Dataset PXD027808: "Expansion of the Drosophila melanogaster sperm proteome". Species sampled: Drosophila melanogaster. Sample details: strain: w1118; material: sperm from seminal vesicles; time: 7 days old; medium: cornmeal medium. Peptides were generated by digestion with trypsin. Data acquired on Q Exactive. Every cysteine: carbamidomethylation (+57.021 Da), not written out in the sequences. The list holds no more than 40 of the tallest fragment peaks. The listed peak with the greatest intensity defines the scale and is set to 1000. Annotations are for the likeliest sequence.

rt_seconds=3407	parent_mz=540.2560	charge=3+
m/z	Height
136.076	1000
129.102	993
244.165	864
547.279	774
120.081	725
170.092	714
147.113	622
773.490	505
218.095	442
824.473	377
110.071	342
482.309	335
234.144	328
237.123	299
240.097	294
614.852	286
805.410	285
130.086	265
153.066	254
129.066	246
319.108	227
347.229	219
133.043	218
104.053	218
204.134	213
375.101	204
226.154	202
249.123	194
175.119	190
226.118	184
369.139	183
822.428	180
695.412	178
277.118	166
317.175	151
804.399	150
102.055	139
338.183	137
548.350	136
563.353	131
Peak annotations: {"Imm-Y": 136.076, "y_1-H2O": 129.102, "y_2": 244.165, "y_1": 147.113, "a_2": 218.095, "Imm-H": 110.071, "y_1-NH3": 130.086, "Imm-M": 104.053, "y_2-H2O": 226.154}
Leading candidate: NMYTYTHTSYLPK (60%); else anything else (40%)
Observed mass: 1617.746 Da